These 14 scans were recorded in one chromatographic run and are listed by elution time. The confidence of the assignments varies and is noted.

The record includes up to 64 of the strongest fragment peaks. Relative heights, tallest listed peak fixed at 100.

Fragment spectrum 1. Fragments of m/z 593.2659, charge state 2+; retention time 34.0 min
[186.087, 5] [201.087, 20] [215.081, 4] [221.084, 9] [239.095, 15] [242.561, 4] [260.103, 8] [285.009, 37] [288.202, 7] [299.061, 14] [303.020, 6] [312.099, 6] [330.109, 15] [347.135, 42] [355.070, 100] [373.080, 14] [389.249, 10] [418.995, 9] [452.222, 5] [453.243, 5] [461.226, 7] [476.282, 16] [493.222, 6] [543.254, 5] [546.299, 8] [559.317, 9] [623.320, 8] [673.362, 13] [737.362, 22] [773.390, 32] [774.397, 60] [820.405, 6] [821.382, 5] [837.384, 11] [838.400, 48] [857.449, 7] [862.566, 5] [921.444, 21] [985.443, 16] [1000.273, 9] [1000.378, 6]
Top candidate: AEM[+15.9949]TNM[+15.9949]STLR [99%]
Backbone bonds with an ion: 7 of 9
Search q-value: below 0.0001
Identified fragments:
- b2+, 201.087
- y2+, 288.202
- b3-H2O+, 330.109
- y3+, 389.249
- y8-CH4SO++, 461.226
- y4+, 476.282
- y8++, 493.222
- y5-CH4SO+, 559.317
- y5+, 623.320
- y6-CH4SO+, 673.362
- y6+, 737.362
- y7-NH3+, 821.382
- y7+, 838.400
- y8-CH4SO+, 921.444
- y8+, 985.443

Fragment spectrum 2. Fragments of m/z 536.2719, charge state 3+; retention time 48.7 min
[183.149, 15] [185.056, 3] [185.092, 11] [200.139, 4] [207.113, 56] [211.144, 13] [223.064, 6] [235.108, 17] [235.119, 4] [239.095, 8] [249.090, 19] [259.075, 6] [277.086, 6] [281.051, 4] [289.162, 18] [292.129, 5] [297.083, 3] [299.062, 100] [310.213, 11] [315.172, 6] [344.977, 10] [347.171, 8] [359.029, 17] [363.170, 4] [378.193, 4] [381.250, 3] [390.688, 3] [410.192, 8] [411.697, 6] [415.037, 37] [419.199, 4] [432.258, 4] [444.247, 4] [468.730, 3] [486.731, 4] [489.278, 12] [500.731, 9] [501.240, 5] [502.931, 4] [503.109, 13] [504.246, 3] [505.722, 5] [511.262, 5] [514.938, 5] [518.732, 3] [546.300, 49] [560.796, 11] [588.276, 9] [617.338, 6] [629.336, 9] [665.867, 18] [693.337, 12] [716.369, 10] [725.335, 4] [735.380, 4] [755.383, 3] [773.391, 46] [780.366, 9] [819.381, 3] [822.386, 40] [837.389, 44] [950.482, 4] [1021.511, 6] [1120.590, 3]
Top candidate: M[+15.9949]EPIVAKPHSPDNR [99%]
Backbone bonds with an ion: 10 of 13
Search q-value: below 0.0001
Identified fragments:
- a2+, 249.090
- b2-H2O+, 259.075
- b2+, 277.086
- y2+, 289.162
- int(PIV), 310.213
- y6++, 363.170
- int(PIVA), 381.250
- y7++, 411.697
- y12+++, 444.247
- y4+, 501.240
- y9++, 511.262
- precursor-CH4SO+++, 514.938
- y10++, 560.796
- y5+, 588.276
- y11++, 617.338
- y12++, 665.867
- y6+, 725.335
- y7+, 822.386
- y8+, 950.482
- y9+, 1021.511
- y10+, 1120.590

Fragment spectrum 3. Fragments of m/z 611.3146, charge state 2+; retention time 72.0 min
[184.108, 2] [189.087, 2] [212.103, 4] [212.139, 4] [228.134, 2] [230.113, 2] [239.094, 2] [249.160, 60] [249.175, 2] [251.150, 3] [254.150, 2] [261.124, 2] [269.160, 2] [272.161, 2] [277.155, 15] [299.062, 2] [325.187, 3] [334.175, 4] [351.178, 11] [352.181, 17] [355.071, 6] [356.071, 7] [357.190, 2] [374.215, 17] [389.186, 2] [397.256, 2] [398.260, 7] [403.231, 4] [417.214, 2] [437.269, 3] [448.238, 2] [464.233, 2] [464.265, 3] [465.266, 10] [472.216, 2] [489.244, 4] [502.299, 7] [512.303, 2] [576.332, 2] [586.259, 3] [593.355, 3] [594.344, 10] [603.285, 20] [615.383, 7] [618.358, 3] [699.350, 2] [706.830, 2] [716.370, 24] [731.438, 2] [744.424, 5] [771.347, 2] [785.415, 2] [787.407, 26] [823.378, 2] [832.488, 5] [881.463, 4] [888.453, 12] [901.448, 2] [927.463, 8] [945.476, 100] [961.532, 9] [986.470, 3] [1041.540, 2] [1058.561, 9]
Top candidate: YLGTALNDAQR [90%]
Backbone bonds with an ion: 8 of 10
Identified fragments:
- int(GTA-H2O), 212.103
- int(LN), 228.134
- int(GTA), 230.113
- a2+, 249.160
- int(LGT-H2O), 254.150
- int(LGT), 272.161
- b2+, 277.155
- b3+, 334.175
- y3-NH3+, 357.190
- y3+, 374.215
- b4-H2O+, 417.214
- y9-H2O++, 464.233
- y4-NH3+, 472.216
- y4+, 489.244
- y5-NH3+, 586.259
- y5+, 603.285
- y6+, 716.370
- y7+, 787.407
- y8+, 888.453
- b9-H2O+, 901.448
- y9-H2O+, 927.463
- y9+, 945.476
- y10-NH3+, 1041.540
- y10+, 1058.561
Looks chimeric with: GTGNM[+15.9949]ELVLDR [z=2] - y3+ 403.231, y4+ 502.299, y5+ 615.383, y6+ 744.424

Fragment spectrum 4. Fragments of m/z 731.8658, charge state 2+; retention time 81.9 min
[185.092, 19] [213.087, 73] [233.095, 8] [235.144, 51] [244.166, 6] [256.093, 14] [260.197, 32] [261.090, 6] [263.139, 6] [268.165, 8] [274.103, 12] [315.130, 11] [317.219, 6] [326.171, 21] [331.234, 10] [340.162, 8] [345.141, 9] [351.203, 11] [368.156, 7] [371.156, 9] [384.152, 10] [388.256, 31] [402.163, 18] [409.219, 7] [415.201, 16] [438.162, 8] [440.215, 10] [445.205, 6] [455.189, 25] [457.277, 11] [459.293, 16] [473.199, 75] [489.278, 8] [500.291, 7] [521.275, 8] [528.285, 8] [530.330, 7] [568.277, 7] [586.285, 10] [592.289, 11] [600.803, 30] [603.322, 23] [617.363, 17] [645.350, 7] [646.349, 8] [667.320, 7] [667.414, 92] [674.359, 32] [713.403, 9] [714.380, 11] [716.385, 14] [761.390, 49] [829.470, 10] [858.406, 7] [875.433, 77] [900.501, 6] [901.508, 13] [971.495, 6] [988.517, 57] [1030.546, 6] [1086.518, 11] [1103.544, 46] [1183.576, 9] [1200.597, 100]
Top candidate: YVPDLNSANSNIR [99%]
Backbone bonds with an ion: 8 of 12
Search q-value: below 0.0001
Identified fragments:
- int(PD-CO), 185.092
- int(PD), 213.087
- a2+, 235.144
- b2+, 263.139
- int(PDL), 326.171
- int(PDLN), 440.215
- y4+, 489.278
- y11-NH3++, 592.289
- y11++, 600.803
- y5+, 603.322
- y6+, 674.359
- y7+, 761.390
- y8-NH3+, 858.406
- y8+, 875.433
- y9-NH3+, 971.495
- y9+, 988.517
- y10-NH3+, 1086.518
- y10+, 1103.544
- y11-NH3+, 1183.576
- y11+, 1200.597

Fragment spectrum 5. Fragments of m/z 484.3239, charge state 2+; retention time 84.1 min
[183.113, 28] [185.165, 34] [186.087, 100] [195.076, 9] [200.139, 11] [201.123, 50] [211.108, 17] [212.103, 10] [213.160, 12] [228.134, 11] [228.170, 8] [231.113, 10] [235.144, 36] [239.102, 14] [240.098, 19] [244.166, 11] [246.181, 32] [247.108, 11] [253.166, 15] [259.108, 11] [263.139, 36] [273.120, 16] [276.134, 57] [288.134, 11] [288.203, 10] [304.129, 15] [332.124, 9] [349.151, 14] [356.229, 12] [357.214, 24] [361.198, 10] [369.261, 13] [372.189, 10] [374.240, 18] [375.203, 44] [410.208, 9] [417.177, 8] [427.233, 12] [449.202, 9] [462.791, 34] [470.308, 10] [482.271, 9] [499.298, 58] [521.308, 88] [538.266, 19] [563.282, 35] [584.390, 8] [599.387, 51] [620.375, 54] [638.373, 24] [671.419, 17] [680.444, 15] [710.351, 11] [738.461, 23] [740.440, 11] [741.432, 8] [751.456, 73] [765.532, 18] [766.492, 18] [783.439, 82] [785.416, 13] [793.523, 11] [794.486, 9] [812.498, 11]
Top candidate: VIRPITIR [90%]
Backbone bonds with an ion: 4 of 7
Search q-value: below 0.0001
Identified fragments:
- a2+, 185.165
- b2+, 213.160
- y2+, 288.203
- b3+, 369.261
- y5+, 599.387
- b6+, 680.444
- y6-NH3+, 738.461
- a7+, 765.532
- b7+, 793.523
Looks chimeric with: GQYVFQVK [z=2] - b2+ 186.087, y2+ 246.181, b3+ 349.151, y3+ 374.240, y4+ 521.308, y5+ 620.375, y6+ 783.439

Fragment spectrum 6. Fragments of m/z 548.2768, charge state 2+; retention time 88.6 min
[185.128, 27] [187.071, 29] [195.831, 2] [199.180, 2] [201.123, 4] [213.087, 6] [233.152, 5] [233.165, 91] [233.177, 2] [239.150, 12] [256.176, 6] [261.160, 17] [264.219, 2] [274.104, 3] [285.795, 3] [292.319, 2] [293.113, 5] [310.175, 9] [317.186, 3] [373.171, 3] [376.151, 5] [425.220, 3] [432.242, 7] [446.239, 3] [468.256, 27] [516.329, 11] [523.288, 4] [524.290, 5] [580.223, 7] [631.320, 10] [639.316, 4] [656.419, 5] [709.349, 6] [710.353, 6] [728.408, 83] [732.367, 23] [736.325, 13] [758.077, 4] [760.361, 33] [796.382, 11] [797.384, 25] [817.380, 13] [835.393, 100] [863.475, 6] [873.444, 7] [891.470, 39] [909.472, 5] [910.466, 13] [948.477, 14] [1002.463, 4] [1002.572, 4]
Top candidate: FIVRPDYEG [99%]
Backbone bonds with an ion: 6 of 8
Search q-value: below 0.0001
Identified fragments:
- y2-H2O+, 187.071
- int(PD), 213.087
- a2+, 233.165
- int(VR), 256.176
- b2+, 261.160
- int(YE), 293.113
- int(PDY), 376.151
- b7++, 446.239
- int(VRPD), 468.256
- b4+, 516.329
- y5+, 580.223
- b6+, 728.408
- y6+, 736.325
- y7-H2O+, 817.380
- y7+, 835.393
- a7+, 863.475
- b7+, 891.470
- y8+, 948.477
Looks chimeric with: ALLSADVNYK [z=2] - b2+ 185.128, y2+ 310.175, y4+ 523.288, y6+ 709.349, y7+ 796.382, y8+ 909.472

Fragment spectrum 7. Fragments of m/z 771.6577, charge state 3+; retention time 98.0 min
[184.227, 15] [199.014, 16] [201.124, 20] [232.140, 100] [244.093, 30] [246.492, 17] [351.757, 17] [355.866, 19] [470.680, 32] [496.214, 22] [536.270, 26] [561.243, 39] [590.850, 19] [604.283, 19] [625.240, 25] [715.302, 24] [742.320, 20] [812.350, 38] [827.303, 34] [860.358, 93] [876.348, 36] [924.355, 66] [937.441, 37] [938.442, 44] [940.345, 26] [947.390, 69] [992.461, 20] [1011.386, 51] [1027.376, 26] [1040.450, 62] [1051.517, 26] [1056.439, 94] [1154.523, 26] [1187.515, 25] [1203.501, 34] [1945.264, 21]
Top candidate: M[+15.9949]AVSHAEAGADFVSPSDM[+15.9949]MDGR [45%]; or M[+15.9949]AVSHAEAGADFVSPSDMM[+15.9949]DGR [45%]
Identified fragments for the leading candidate:
- y2+, 232.140
- int(GAD), 244.093
- y5-CH4SO+, 561.243
- y5+, 625.240
- b7+, 742.320
- y7+, 827.303
- y8-CH4SO+, 860.358
- y8+, 924.355
- y9-CH4SO+, 947.390
- y9+, 1011.386
- b11+, 1056.439
- b12+, 1203.501

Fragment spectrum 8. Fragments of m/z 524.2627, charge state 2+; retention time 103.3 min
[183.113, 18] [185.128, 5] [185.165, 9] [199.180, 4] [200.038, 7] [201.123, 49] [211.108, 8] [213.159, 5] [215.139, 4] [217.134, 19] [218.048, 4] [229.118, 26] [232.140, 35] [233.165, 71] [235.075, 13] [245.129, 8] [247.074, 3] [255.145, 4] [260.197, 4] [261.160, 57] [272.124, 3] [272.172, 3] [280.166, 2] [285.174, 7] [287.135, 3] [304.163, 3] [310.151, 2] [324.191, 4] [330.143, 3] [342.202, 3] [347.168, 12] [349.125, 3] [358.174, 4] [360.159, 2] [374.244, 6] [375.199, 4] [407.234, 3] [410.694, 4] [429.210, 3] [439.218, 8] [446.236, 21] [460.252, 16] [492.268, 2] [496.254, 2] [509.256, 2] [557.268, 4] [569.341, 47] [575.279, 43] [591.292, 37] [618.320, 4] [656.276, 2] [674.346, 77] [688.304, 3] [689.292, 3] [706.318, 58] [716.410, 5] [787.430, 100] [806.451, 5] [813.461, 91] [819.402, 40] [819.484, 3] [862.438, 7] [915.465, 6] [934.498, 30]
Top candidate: EVIDMLDGR [99%]
Backbone bonds with an ion: 6 of 8
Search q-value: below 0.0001
Identified fragments:
- a2+, 201.123
- b2-H2O+, 211.108
- b2+, 229.118
- y2+, 232.140
- b3-H2O+, 324.191
- y3-NH3+, 330.143
- b3+, 342.202
- y3+, 347.168
- int(IDM), 360.159
- b4-H2O+, 439.218
- y4+, 460.252
- y5+, 591.292
- y6-H2O+, 688.304
- y6-NH3+, 689.292
- y6+, 706.318
- y7+, 819.402
Looks chimeric with: IFIVEAAER [z=2] - b2+ 261.160, y2+ 304.163, b3+ 374.244, y3+ 375.199, y4+ 446.236, y5+ 575.279, y6+ 674.346, y7+ 787.430, y8+ 934.498

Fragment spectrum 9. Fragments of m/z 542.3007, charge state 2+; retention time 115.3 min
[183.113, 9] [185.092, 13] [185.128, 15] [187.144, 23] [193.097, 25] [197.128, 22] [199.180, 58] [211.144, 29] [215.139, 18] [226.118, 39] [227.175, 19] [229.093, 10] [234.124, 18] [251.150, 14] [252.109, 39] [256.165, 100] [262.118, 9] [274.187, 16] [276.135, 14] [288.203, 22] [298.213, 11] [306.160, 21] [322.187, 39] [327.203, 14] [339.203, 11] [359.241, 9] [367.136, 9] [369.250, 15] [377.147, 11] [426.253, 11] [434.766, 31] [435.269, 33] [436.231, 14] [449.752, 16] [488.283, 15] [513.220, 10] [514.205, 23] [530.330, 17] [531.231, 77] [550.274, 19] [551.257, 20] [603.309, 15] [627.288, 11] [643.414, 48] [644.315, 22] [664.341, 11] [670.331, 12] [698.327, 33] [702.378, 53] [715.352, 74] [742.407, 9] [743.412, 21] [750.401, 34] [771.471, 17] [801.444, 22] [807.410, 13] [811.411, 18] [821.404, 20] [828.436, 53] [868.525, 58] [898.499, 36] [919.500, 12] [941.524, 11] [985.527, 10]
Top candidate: AALIAIHNNF [99%]
Backbone bonds with an ion: 5 of 9
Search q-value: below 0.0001
Identified fragments:
- b3+, 256.165
- y2-H2O+, 262.118
- int(ALI), 298.213
- int(AIH), 322.187
- b4+, 369.250
- y3-NH3+, 377.147
- int(IAIH), 435.269
- int(AIHN), 436.231
- y4-H2O+, 513.220
- y4-NH3+, 514.205
- y4+, 531.231
- y5-NH3+, 627.288
- y5+, 644.315
- y6-NH3+, 698.327
- y6+, 715.352
- y7-NH3+, 811.411
- y7+, 828.436
- y8+, 941.524

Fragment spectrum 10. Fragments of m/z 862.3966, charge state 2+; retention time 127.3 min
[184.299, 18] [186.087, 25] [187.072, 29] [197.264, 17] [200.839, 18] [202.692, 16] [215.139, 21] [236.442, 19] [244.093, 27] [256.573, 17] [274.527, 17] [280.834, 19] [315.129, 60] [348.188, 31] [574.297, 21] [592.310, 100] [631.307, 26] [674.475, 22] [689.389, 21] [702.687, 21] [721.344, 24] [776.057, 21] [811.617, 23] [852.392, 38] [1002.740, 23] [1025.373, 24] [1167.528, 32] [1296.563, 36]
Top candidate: AGGEIEDSIMEPFSNK [99%]
Backbone bonds with an ion: 8 of 15
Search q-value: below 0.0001
Identified fragments:
- b3+, 186.087
- int(GE), 187.072
- int(GGE), 244.093
- b4+, 315.129
- y3+, 348.188
- y5-H2O+, 574.297
- y5+, 592.310
- y6+, 721.344
- y7+, 852.392
- y10+, 1167.528
- y11+, 1296.563

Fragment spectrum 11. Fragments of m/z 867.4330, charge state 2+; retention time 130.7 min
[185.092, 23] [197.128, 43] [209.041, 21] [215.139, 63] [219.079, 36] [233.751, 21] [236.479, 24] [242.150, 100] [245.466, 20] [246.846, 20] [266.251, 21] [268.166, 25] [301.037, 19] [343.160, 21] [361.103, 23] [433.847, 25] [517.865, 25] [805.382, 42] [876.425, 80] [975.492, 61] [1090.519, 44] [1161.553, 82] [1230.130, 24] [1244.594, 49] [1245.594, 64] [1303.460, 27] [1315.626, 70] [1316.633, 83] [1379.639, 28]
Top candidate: AAVIAM[+15.9949]ADVAEEIMQR [90%]
Backbone bonds with an ion: 7 of 15
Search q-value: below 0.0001
Identified fragments:
- b3+, 242.150
- y6+, 805.382
- y7+, 876.425
- y8+, 975.492
- y9+, 1090.519
- y10+, 1161.553
- y11-CH4SO+, 1244.594
- y11-CH4SO+ isotope, 1245.594
- y12-CH4SO+, 1315.626
- y12-CH4SO+ isotope, 1316.633
- y12+, 1379.639

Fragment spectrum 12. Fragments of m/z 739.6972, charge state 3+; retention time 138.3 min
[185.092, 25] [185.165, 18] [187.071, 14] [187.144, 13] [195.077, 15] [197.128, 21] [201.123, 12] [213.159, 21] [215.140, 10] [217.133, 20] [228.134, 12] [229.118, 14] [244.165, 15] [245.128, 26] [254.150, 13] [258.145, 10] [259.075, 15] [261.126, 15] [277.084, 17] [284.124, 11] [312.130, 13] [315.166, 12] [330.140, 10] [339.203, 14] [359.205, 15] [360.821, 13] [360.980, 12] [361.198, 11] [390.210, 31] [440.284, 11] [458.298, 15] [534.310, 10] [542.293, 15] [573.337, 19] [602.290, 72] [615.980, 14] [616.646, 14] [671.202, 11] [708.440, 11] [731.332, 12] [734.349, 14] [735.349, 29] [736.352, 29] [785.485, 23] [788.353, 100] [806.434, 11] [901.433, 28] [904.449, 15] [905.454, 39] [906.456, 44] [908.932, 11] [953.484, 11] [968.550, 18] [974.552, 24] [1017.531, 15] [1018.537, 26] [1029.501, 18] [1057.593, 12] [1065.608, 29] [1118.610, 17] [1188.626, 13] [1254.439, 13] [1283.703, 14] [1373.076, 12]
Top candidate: GANSLVVTAVEM[+15.9949]QLGEPDASGR [90%]
Backbone bonds with an ion: 8 of 21
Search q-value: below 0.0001
Identified fragments:
- int(GEP), 284.124
- b4-H2O+, 312.130
- int(NSL), 315.166
- b4+, 330.140
- y4+, 390.210
- b6+, 542.293
- y6+, 602.290
- y7+, 731.332
- y8+, 788.353
- y9+, 901.433
- y10+, 1029.501
Looks chimeric with: VLM[+15.9949]VLGIPYDSPR [z=2] - b2+ 213.159, y3+ 359.205, y6+ 734.349, y8+ 904.449, y9+ 1017.531

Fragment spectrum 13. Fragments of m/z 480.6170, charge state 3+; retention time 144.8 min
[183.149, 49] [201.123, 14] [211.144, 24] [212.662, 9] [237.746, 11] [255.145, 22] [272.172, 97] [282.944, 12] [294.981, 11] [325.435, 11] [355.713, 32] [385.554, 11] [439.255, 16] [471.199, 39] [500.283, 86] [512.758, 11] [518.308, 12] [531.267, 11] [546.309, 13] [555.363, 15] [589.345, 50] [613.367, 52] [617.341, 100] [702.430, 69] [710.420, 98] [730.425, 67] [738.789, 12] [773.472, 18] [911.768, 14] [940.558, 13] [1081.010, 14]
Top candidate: LREFALPLVEPR [99%]
Backbone bonds with an ion: 6 of 11
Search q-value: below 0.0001
Identified fragments:
- int(LP-CO), 183.149
- int(LP), 211.144
- y2-NH3+, 255.145
- y2+, 272.172
- y6++, 355.713
- int(PLVE), 439.255
- y4+, 500.283
- a4+, 518.308
- b4+, 546.309
- a5+, 589.345
- y5+, 613.367
- b5+, 617.341
- a6+, 702.430
- y6+, 710.420
- b6+, 730.425
- b8+, 940.558

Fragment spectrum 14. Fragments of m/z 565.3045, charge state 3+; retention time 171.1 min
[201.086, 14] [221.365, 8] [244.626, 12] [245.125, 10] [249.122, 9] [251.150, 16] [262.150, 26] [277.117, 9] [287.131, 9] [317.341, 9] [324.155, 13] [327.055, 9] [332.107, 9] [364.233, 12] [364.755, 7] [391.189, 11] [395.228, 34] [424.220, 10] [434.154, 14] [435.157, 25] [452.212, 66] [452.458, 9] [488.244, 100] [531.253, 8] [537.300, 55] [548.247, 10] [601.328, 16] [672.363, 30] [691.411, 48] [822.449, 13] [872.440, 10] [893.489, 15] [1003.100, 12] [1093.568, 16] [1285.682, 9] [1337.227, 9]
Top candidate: LHILDVMAEAIPESR [99%]
Backbone bonds with an ion: 10 of 14
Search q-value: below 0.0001
Identified fragments:
- int(AE), 201.086
- y4++, 244.626
- y2-NH3+, 245.125
- b2+, 251.150
- y2+, 262.150
- b3+, 364.233
- y3+, 391.189
- y4+, 488.244
- y5+, 601.328
- y6+, 672.363
- b6+, 691.411
- b7+, 822.449
- y8+, 872.440
- b8+, 893.489
- b10+, 1093.568
- b12-H2O+, 1285.682

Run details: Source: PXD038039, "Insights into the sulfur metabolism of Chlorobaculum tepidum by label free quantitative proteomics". Organism(s): Chlorobaculum tepidum TLS. Conditions of this sample: material: whole cell lysate; time: 40 hours post incubation. The protease here was trypsin. Ions fragmented via HCD.